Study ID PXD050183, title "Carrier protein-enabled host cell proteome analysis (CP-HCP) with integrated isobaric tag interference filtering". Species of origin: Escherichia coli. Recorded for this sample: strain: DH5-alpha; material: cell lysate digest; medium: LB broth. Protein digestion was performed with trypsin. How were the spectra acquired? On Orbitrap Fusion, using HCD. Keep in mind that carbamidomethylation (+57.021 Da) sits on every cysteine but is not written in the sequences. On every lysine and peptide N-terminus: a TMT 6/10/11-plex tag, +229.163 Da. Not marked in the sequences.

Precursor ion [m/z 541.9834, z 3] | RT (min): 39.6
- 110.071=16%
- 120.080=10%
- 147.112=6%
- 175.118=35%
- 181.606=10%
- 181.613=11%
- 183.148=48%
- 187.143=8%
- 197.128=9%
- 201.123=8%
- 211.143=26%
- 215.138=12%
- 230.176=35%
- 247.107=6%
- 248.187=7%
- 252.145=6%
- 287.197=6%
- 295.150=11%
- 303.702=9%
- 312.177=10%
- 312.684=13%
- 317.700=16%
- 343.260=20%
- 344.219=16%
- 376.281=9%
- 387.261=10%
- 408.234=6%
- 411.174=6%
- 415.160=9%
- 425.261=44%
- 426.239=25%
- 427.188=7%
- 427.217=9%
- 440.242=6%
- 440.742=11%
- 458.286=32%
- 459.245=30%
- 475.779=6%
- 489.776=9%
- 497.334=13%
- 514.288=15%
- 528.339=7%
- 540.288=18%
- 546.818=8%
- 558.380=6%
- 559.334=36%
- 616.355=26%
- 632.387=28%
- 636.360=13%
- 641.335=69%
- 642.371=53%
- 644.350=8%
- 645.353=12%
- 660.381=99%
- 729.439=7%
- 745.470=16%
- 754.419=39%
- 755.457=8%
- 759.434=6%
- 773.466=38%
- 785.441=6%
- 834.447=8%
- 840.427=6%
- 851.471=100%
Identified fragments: imm H (110.071); y1 (175.118); internal LP-CO (183.148); internal TL-CO (187.143); internal TL-H2O (197.128); internal LP (211.143); internal TL (215.138); y2-NH3 (295.150); y2 (312.177); y3-NH3 (408.234); y3 (425.261); y7 2+ (426.239); internal PLTD (427.217); y4 (540.288); b3 (559.334); y5 (641.335); b4-H2O (642.371); b4 (660.381); y6 (754.419); b5 (773.466); y7-NH3 (834.447); y7 (851.471)
Proposed sequence: IDTTLPLTDIHR
ID confidence: high
Calculated monoisotopic mass: 1622.9195 Da
Precursor error: +5.5 ppm
Intensity explained: 59%
Bond coverage: 9 of 11
Protein: Adenosine deaminase (add, Q8X661)
Residues: 2-13
Measured neutral mass: 1622.928 Da